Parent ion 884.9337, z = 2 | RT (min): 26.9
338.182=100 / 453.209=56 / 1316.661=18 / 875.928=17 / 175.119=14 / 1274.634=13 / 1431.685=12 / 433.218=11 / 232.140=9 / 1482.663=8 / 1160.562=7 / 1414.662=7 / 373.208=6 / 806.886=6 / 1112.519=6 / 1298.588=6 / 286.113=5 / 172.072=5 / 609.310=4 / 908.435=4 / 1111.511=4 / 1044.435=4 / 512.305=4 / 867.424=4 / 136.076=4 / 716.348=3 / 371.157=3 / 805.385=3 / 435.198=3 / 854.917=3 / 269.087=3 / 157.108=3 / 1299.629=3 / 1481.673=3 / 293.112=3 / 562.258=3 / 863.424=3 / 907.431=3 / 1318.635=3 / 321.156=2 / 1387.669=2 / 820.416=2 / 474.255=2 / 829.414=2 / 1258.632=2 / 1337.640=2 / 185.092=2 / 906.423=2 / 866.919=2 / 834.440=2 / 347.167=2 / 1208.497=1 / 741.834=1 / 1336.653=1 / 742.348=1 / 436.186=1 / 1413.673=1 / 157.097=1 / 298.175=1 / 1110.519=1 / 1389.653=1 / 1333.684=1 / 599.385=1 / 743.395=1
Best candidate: EFRPGIETTERN(deam)YR - 0.99
PTMs: deamidation on N12
Molecular formula: C76H117N23O26
Matched intensity: 67%
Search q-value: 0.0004
Measured neutral mass: 1767.853 Da
Residues the ladder does not order: F2-R3, P4-E7, T8-E10
Peak annotations:
y1: 175.119
y2: 338.182
y3: 453.209
y4: 609.310
y11: 1336.653
y13^2: 820.416
b3: 433.218
b7: 829.414
b10: 1160.562
b11: 1316.661
b12: 1431.685
b12^2: 716.348
y1-H2O: 157.108
y2-NH3: 321.156
y3-H2O: 435.198
y3-NH3: 436.186
y11-H2O: 1318.635
b11-NH3: 1299.629
b12-H2O: 1413.673
b12-NH3: 1414.662
precursor-H2O^2: 875.928
imm. Y: 136.076

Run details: The biological material was derived from Escherichia coli. Sample details: run type: fraction series; material: cells; pool: peptides of all growth temperatures (37°C and 42°C); extract: high pH reversed-phase peptide fraction. Digestion of the proteins employed trypsin. Analysis was carried out on Q Exactive.